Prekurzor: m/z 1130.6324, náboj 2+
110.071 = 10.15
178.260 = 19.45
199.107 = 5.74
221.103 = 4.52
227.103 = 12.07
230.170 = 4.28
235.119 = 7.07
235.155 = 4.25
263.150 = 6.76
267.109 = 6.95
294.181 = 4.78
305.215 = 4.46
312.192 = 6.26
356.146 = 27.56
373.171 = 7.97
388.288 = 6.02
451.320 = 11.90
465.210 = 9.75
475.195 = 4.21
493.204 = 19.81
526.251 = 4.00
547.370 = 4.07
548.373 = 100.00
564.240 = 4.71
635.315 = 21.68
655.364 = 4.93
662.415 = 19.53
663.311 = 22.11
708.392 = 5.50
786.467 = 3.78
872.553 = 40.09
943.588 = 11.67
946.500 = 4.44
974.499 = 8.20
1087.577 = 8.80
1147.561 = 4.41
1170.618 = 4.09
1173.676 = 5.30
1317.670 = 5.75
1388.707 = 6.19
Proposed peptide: VAPEEHPTLLTEAPLNPK(tmtpro), probability 0.99
Chemical formula: C96[13C]7H167N23[15N]2O31
Theoretical neutral mass: 2259.2435 Da
Cleavages seen: 9 of 17
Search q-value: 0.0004
Assigned peaks:
imm(H)	110.071
PT internal	199.107
PE internal	227.103
HP internal	235.119
EH internal	267.109
PTL-H2O internal	294.181
tag ion	305.215
PTL internal	312.192
PEE internal	356.146
y(1)	451.320
EHPT internal	465.210
PEEH internal	493.204
b(5)	526.251
y(2)	548.373
a(6)	635.315
PTLLTE internal	655.364
y(3)	662.415
b(6)	663.311
y(5)	872.553
y(6)	943.588
a(9)	946.500
b(9)	974.499
b(10)	1087.577
b(11)-H2O	1170.618
y(8)	1173.676
b(12)	1317.670
b(13)	1388.707

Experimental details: The sample is from Mus musculus. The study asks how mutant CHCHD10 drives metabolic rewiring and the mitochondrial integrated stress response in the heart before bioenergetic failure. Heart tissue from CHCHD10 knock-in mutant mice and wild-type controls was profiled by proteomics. Conditions of this sample: material: heart. Proteolytic enzyme: trypsin. Setup: Orbitrap Fusion Lumos, HCD.